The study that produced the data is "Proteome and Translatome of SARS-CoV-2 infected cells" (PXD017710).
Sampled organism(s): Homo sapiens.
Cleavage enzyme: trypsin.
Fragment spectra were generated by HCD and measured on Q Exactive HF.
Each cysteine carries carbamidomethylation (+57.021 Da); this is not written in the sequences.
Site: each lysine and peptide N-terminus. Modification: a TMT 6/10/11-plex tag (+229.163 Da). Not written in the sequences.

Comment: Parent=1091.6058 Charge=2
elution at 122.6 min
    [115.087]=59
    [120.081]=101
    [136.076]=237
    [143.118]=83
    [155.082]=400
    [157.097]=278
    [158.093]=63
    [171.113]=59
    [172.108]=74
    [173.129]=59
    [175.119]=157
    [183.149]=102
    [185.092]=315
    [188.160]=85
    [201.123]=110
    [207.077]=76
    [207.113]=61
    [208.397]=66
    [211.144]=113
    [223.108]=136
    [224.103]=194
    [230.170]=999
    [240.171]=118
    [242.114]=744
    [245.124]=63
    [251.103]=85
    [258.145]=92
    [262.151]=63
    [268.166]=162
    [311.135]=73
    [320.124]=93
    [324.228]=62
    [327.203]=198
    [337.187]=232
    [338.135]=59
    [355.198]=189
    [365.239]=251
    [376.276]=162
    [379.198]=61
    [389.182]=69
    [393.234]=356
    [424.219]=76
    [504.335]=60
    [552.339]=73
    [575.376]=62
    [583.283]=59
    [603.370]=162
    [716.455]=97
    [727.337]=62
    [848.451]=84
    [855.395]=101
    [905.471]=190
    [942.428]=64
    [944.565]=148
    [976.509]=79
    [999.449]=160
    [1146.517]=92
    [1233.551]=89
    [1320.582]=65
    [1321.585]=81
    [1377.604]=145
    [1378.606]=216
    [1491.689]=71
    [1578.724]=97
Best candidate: YPLLLDVYAGPCSQK - 99%
Modifications: only the fixed ones
Formula: C95[13C]8H162N20[15N]2O27S
Calculated mass: 2181.1910 Da
Explained intensity: 33%
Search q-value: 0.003
From protein: Dipeptidyl peptidase 4 (DPP4, P27487)
Taxon: Homo sapiens
Order not shown by the fragments: P2-L3, L5-D6, V7-Y8, P11-S13
Peak assignments:
m/z 376.276: y1
m/z 504.335: y2
m/z 848.451: y5
m/z 905.471: y6
m/z 976.509: y7
m/z 393.234: b1
m/z 603.370: b3
m/z 716.455: b4
m/z 944.565: b6
m/z 365.239: a1
m/z 575.376: a3
m/z 324.228: int(PLL)
m/z 389.182: int(YAGP)
m/z 552.339: int(PLLLD)
m/z 136.076: immonium Y
m/z 230.170: whole tag